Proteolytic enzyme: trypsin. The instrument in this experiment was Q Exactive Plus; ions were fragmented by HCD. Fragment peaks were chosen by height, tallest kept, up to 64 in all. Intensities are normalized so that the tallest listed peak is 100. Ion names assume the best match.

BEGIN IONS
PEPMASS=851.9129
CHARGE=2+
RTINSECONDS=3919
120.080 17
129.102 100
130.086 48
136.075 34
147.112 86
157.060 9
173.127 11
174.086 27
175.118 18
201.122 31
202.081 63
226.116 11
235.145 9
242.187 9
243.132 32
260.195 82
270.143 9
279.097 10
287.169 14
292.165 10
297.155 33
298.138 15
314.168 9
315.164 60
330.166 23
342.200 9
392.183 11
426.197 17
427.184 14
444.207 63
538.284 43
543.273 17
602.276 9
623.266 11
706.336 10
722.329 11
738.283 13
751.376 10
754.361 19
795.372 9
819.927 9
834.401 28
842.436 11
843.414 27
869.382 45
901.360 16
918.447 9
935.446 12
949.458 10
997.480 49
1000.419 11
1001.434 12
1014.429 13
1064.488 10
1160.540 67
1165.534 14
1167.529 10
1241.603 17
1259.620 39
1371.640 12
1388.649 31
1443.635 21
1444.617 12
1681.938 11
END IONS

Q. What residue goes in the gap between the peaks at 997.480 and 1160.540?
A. Observed difference: 163.060. Matching residue: tyrosine (Y). Residue mass: 163.063.

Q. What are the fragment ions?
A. 129.102 = y1-H2O | 147.112 = y1 | 260.195 = y2 | 1160.540 = y9 | 444.207 = b4 | 202.081 = b2 | 315.164 = b3 | 997.480 = y8 | 130.086 = y1-NH3 | 869.382 = y7 | 538.284 = y4 | 1259.620 = y10 | 136.075 = imm Y | 297.155 = b3-H2O | 243.132 = internal LE | 201.122 = internal SL | 1388.649 = y11 | 174.086 = a2 | 330.166 = internal SLE | 1443.635 = b12 | 754.361 = y6 | 1241.603 = y10-H2O | 543.273 = b5 | 426.197 = b4-H2O | 298.138 = b3-NH3 | 287.169 = a3 | 427.184 = b4-NH3 | 1165.534 = b10 | 1371.640 = y11-NH3 | 173.127 = internal SL-CO | 949.458 = b8 | 292.165 = internal YK | 751.376 = y12 2+ | 706.336 = b6 | 279.097 = internal DY | 342.200 = internal LEV | 242.187 = y2-H2O

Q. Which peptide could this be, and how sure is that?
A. NSLEVYKDTDYDLK
Probability correct: 99%
Lower-ranked matches: none close

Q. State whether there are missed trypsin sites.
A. Yes; the enzyme missed 1, after K7.

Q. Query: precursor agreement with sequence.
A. Computed m/z 851.9121, giving +0.9 ppm error.

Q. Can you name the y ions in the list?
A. y1, y2, y4, y6, y7, y8, y9, y10, y11 and y12.

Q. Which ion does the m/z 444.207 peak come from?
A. Identity of m/z 444.207: b4 - the first 4 residues (NSLE), charge 1+.